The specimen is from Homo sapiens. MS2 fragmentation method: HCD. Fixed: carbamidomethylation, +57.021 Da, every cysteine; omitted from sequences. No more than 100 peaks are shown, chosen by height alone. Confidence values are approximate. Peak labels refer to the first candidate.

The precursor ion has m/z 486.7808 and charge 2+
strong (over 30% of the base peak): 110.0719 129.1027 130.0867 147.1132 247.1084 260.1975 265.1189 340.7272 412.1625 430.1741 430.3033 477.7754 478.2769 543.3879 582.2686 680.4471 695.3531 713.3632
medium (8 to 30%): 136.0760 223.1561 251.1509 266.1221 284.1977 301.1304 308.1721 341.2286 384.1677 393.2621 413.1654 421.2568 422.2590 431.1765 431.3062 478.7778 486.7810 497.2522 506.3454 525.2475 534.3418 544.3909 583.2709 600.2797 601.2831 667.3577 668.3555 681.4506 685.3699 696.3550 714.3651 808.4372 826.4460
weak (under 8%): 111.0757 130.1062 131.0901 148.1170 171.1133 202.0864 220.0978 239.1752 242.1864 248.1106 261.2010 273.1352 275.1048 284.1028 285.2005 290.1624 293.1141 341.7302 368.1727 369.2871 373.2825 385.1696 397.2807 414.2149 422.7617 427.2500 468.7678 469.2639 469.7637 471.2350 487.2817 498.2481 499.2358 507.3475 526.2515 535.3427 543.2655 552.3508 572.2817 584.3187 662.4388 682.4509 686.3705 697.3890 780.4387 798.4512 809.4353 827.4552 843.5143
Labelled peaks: 110.0719 = immonium H | 111.0757 = immonium H isotope | 129.1027 = y1-H2O | 130.0867 = y1-NH3 | 130.1062 = y1-H2O isotope | 131.0901 = y1-NH3 isotope | 136.0760 = immonium Y | 147.1132 = y1 | 148.1170 = y1 isotope | 171.1133 = int(LG) | 223.1561 = int(HL-CO) | 242.1864 = y2-H2O | 251.1509 = int(HL) | 260.1975 = y2 | 261.2010 = y2 isotope | 265.1189 = a2 | 266.1221 = a2 isotope | 273.1352 = int(YH-CO) | 275.1048 = b2-H2O | 284.1977 = int(LGL) | 285.2005 = int(LGL) isotope | 293.1141 = b2 | 301.1304 = int(YH) | 308.1721 = int(HLG) | 340.7272 = y6++ | 341.2286 = y6++ isotope | 341.7302 = y6++ 2nd isotope | 373.2825 = y3 | 397.2807 = int(LGLL) | 412.1625 = b3-H2O | 413.1654 = b3-H2O isotope | 414.2149 = int(YHL) | 421.2568 = int(HLGL) | 430.1741 = b3 | 430.3033 = y4 | 431.1765 = b3 isotope | 431.3062 = y4 isotope | 471.2350 = int(YHLG) | 477.7754 = prec-H2O++ | 478.2769 = prec-H2O++ isotope | 478.7778 = prec-H2O++ 2nd isotope | 486.7810 = prec++ | 487.2817 = prec++ isotope | 525.2475 = b4-H2O | 526.2515 = b4-H2O isotope | 543.3879 = y5 | 544.3909 = y5 isotope | 572.2817 = a5 | 582.2686 = b5-H2O | 583.2709 = b5-H2O isotope | 600.2797 = b5 | 601.2831 = b5 isotope | 680.4471 = y6 | 681.4506 = y6 isotope | 682.4509 = y6 2nd isotope | 685.3699 = a6 | 686.3705 = a6 isotope | 695.3531 = b6-H2O | 696.3550 = b6-H2O isotope | 713.3632 = b6 | 714.3651 = b6 isotope | 798.4512 = a7 | 808.4372 = b7-H2O | 809.4353 = b7-H2O isotope | 826.4460 = b7 | 827.4552 = b7 isotope | 843.5143 = y7
Match: EYHLGLLK
Assignment confidence: 0.99
Competing matches: none
Molecular formula: C46H73N11O12 | Error: +3.1 ppm | Explained intensity: 86% | From protein: Developmentally-regulated GTP-binding protein 2 (DRG2, P55039) | Organism: Homo sapiens